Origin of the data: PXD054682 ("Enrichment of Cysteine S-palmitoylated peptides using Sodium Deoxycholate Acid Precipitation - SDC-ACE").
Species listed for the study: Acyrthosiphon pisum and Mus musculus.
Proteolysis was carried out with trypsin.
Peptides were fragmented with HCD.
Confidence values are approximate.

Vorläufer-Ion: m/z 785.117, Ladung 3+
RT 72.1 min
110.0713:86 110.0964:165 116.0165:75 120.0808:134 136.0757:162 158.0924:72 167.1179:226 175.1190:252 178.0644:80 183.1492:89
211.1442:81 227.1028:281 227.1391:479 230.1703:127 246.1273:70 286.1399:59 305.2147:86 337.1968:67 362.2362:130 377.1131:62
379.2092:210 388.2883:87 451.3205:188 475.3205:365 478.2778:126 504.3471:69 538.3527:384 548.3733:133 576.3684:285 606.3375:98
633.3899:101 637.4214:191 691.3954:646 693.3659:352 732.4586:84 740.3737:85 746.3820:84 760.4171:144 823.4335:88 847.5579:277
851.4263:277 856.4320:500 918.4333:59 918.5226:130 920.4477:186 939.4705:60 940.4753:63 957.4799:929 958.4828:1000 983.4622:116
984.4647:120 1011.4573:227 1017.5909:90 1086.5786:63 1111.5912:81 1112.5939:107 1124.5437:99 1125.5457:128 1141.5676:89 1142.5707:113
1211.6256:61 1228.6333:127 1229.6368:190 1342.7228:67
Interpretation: AK[TMTpro]EVGEVLC[Carbamidomethyl]TDPLVSK[TMTpro]
Match probability: 90%
PTMs: a TMTpro tag on K2, carbamidomethylation on C9 and a TMTpro tag on K16; Chemical formula: C91[13C]14H179N21[15N]4O32S; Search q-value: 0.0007; From protein: Succinate-semialdehyde dehydrogenase, mitochondrial (Aldh5a1, Q8BWF0); Position in protein: 252-267; Observed mass: 2352.329 Da; Order not fixed by the main ion series: A1-K2, G5-E6, L8-D11, P12-L13
Ions assigned:
110.0713:86(unassigned) 110.0964:165(unassigned) 116.0165:75(unassigned) 120.0808:134(unassigned) 136.0757:162(unassigned) 158.0924:72(unassigned) 167.1179:226(unassigned) 175.1190:252(unassigned) 178.0644:80(unassigned) 183.1492:89(unassigned)
211.1442:81(unassigned) 227.1028:281(unassigned) 227.1391:479(unassigned) 230.1703:127(unassigned) 246.1273:70(unassigned) 286.1399:59(unassigned) 305.2147:86(tag ion) 337.1968:67(unassigned) 362.2362:130(unassigned) 377.1131:62(unassigned)
379.2092:210(unassigned) 388.2883:87(unassigned) 451.3205:188(y1) 475.3205:365(unassigned) 478.2778:126(unassigned) 504.3471:69(b2) 538.3527:384(y2) 548.3733:133(unassigned) 576.3684:285(unassigned) 606.3375:98(unassigned)
633.3899:101(b3) 637.4214:191(y3) 691.3954:646(unassigned) 693.3659:352(unassigned) 732.4586:84(b4) 740.3737:85(unassigned) 746.3820:84(unassigned) 760.4171:144(unassigned) 823.4335:88(unassigned) 847.5579:277(y5)
851.4263:277(unassigned) 856.4320:500(unassigned) 918.4333:59(unassigned) 918.5226:130(b6) 920.4477:186(unassigned) 939.4705:60(unassigned) 940.4753:63(unassigned) 957.4799:929(unassigned) 958.4828:1000(unassigned) 983.4622:116(unassigned)
984.4647:120(unassigned) 1011.4573:227(unassigned) 1017.5909:90(b7) 1086.5786:63(unassigned) 1111.5912:81(unassigned) 1112.5939:107(unassigned) 1124.5437:99(unassigned) 1125.5457:128(unassigned) 1141.5676:89(unassigned) 1142.5707:113(unassigned)
1211.6256:61(unassigned) 1228.6333:127(unassigned) 1229.6368:190(unassigned) 1342.7228:67(unassigned)